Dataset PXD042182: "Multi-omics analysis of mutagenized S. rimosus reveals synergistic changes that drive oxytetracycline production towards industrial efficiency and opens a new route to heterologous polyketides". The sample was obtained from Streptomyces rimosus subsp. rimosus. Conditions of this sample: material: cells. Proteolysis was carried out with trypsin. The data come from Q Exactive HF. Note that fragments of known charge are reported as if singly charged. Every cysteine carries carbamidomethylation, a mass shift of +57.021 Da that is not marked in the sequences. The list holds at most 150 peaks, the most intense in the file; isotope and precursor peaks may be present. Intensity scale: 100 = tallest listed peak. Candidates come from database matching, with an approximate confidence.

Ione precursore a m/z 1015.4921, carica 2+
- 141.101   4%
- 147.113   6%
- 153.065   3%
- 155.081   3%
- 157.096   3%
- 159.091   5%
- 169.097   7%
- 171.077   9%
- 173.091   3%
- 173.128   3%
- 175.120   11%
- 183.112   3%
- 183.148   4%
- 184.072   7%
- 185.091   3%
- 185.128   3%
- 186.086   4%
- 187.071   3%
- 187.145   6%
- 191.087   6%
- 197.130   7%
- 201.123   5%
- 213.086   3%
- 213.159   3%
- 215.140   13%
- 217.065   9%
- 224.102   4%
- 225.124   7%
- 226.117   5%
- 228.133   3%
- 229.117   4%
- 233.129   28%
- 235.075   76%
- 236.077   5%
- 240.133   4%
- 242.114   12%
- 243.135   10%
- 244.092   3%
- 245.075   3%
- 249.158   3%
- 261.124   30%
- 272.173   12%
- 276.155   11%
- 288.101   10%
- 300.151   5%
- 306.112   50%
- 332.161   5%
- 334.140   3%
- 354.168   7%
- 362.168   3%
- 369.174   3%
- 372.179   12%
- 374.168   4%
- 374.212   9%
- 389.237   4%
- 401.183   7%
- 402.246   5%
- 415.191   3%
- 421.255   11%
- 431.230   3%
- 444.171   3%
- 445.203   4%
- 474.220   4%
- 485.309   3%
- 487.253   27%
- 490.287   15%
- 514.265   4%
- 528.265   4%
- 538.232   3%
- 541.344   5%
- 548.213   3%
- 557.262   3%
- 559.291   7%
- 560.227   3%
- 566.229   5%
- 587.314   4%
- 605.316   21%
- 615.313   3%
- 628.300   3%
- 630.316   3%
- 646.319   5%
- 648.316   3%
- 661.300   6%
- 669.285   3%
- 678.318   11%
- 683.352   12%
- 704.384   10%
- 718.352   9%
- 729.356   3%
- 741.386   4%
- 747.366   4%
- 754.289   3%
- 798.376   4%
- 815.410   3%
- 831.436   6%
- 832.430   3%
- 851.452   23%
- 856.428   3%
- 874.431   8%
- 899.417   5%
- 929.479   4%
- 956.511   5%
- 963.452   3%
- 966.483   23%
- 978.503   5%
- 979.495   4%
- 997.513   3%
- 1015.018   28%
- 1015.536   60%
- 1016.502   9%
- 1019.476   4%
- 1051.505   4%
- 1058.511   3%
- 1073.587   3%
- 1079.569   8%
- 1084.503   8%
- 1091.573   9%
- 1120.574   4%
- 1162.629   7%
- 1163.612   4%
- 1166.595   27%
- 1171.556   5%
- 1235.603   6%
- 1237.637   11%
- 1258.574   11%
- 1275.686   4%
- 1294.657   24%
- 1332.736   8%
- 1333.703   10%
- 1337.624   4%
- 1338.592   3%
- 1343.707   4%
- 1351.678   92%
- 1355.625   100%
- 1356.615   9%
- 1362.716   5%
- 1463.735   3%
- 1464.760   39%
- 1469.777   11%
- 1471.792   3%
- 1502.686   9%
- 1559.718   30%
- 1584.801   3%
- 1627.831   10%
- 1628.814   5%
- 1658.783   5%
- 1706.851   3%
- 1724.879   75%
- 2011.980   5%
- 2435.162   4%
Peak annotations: y1 (147.113), y2 (276.155), y3 (389.237), y4 (490.287), y5 (605.316), y6 (704.384), y7 (851.452), y8 (966.483), y9 (1079.569), y10 (1166.595), y11 (1237.637), y12 (1294.657), y13 (1351.678), y14 (1464.760), y15 (1627.831), y16 (1724.879), b2 (235.075), b3 (306.112), b5 (566.229), b2-64 (171.077), b2-18 (217.065), b3-64 (242.114), b3-18 (288.101), b5-18 (548.213), b6-64 (615.313), b6-18 (661.300), b8-64 (729.356), a5 (538.232), int. AP-28 (141.101), int. AP (169.097), int. SI-28 (173.128), int. SI-18 (183.112), int. GGA (186.086), int. TI-28 (187.145), int. TI-18 (197.130), int. SI (201.123), int. TI (215.140), int. IE-18 (225.124), int. LGG (228.133), int. ID (229.117), int. PY-28 (233.129), int. IE (243.135), int. PY (261.124), int. APY (332.161), int. PYLG (431.230), int. PYLGGA (559.291), b2 M+1 (236.077)
Putative peptide: M[Oxidation]SAPYLGGASIDFVDTIEK [0.99]
Modifications: oxidation on M1; Precursor error: -0.9 ppm; Bonds covered: 17 of 18; From protein: Iron-sulfur cluster insertion protein ErpA (erpA, A0ABY3Z8F4); Neutral mass: 2028.970 Da; Stretches of unproven order: M1-S2